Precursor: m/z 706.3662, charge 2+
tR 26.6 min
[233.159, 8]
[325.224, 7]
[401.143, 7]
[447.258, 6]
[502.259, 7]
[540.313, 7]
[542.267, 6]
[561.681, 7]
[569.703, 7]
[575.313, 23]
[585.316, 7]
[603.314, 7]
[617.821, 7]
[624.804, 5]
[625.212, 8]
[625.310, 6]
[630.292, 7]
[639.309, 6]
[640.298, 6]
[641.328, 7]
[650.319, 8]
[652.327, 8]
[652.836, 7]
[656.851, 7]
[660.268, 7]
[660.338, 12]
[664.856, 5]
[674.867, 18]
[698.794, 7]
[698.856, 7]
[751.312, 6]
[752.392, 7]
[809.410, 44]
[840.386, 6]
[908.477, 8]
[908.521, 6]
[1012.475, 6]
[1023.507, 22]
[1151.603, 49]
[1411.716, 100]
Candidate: IM(ox)KDVGLAYTER
Confidence: 99%
Theoretical neutral mass: 1410.7177 Da | Error: +0.1 ppm | Bond coverage: 6 of 11 | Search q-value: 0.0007 | Stretches of unproven order: I1-M2, A8-R12
Ion assignments:
[233.159, 8] "?"
[325.224, 7] "b3-CH4SO"
[401.143, 7] "?"
[447.258, 6] "?"
[502.259, 7] "?"
[540.313, 7] "?"
[542.267, 6] "?"
[561.681, 7] "?"
[569.703, 7] "?"
[575.313, 23] "?"
[585.316, 7] "?"
[603.314, 7] "b5"
[617.821, 7] "?"
[624.804, 5] "?"
[625.212, 8] "?"
[625.310, 6] "?"
[630.292, 7] "?"
[639.309, 6] "y5"
[640.298, 6] "?"
[641.328, 7] "?"
[650.319, 8] "?"
[652.327, 8] "?"
[652.836, 7] "?"
[656.851, 7] "?"
[660.268, 7] "?"
[660.338, 12] "b6"
[664.856, 5] "?"
[674.867, 18] "?"
[698.794, 7] "?"
[698.856, 7] "?"
[751.312, 6] "?"
[752.392, 7] "y6"
[809.410, 44] "y7"
[840.386, 6] "?"
[908.477, 8] "y8"
[908.521, 6] "?"
[1012.475, 6] "?"
[1023.507, 22] "y9"
[1151.603, 49] "y10"
[1411.716, 100] "precursor"

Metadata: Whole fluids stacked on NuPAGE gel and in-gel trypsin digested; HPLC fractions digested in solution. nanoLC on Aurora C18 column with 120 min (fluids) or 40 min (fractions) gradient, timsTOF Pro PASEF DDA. The protease here was trypsin. These spectra were measured on timsTOF Pro.